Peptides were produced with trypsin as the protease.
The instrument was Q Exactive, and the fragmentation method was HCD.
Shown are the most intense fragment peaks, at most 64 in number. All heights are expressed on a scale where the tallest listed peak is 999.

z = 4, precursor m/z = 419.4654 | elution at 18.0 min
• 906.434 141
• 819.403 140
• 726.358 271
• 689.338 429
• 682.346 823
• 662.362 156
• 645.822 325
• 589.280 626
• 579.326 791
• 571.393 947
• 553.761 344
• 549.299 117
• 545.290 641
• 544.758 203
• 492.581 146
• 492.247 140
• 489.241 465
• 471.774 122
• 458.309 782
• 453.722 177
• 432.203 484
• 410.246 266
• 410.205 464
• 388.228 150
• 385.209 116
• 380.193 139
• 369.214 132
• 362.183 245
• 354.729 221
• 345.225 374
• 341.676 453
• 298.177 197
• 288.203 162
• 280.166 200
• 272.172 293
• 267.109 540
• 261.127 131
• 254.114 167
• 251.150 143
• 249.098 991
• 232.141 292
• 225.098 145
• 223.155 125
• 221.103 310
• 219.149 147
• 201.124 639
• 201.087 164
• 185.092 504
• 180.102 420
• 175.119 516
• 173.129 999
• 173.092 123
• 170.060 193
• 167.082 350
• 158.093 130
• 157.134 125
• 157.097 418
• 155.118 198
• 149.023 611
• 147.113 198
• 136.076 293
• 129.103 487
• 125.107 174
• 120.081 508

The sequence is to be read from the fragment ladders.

Since the precursor at m/z 419.4654 has charge 4+, its neutral mass is 1673.832 Da.

Here is the y series, read from the C-terminus and starting from water plus a proton (19.018):
y1 175.119: +156.101 = R
y2 272.172: +97.053 = P
y3 432.203: +160.031 = C(+57.02)
y4 545.290: +113.087 = L/I
y5 682.346: +137.056 = H
y6 819.403: +137.057 = H
y7 906.434: +87.031 = S
How far from the last y ion to MH+? 768.41 = a gap, left open

The b series is read from the N-terminus and starts from a proton (1.007):
b2 201.124: +200.117 = maybe L/I + S, or T + V; order not shown
b3 298.177: +97.053 = P
b4 385.209: +87.032 = S

b 385.209 plus y 906.434 differs from the neutral mass plus two protons by 384.20 = a gap, left open

Partial sequence: (200.117 Da)PS(384.20 Da)SHHLC[+57.0215]PR. L = Leu or Ile.

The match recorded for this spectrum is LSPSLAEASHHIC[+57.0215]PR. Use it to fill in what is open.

LS weighs 200.116, for the gap of 200.117.
LAEA weighs 384.201, for the gap of 384.20.
Calculated mass 1673.831 Da; observed 1673.832 Da.

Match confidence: 99%
Fragment matches: y1 175.12; y2 272.17; y3 432.20; y4 545.29; y5 682.35; y5²⁺ 341.68; y6 819.40; y6²⁺ 410.21; y7 906.43; y7²⁺ 453.72; y8²⁺ 489.24; y9²⁺ 553.76; y10²⁺ 589.28; y11²⁺ 645.82; y12²⁺ 689.34; y13³⁺ 492.25; b2 201.12; b3 298.18; b4 385.21; y1-NH3 158.09; y9-H2O²⁺ 544.76; b3-H2O 280.17; a2 173.13; internal SP-CO 157.10; internal SP-H2O 167.08; internal AE-CO 173.09; internal SP 185.09; internal AE 201.09; internal HI-CO 223.16; internal SH 225.10; internal HI 251.15; internal PSLA 369.21; y13³⁺ M+1 492.58
Likely interfering peptide: EHILLGR, charge 2, m/z 419.25; its peaks: y2 232.14; b2 267.11; y3 345.23; b3 380.19; y4 458.31; y5 571.39